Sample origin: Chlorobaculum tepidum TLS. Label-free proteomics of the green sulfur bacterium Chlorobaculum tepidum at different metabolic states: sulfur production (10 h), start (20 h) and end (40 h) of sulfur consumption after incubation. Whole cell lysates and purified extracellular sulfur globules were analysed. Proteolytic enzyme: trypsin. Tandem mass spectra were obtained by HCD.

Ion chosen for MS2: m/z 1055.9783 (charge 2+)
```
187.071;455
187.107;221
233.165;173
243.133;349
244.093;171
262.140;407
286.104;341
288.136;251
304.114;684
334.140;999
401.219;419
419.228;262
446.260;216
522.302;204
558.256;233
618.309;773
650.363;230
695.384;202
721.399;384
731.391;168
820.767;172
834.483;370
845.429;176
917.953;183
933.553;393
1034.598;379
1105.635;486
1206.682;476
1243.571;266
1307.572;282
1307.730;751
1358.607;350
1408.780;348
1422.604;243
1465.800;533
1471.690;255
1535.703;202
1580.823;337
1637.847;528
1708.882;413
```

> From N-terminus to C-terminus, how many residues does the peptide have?
Its length is 19 residues.

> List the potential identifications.
1) EGFIEIDGEEM[+15.9949]NLGDALDK (almost certain, 99%)

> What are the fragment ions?
262.140: y2, 446.260: y4, 618.309: y6, 731.391: y7, 845.429: y8, 1307.572: y12, 1422.604: y13, 1535.703: y14, 187.071: b2, 334.140: b3, 1243.571: y12-CH4SO, 1358.607: y13-CH4SO, 1471.690: y14-CH4SO, 558.256: b5-H2O, 244.093: internal GDA
Another precursor seems to contribute: TSDVAGDGTTTATVLAQAIYR (2+), giving 304.114: b3, 522.302: y4, 650.363: y5, 721.399: y6, 834.483: y7, 933.553: y8, 1034.598: y9, 1105.635: y10, 1206.682: y11, 1307.730: y12, 1408.780: y13, 1465.800: y14, 1580.823: y15, 1637.847: y16, 1708.882: y17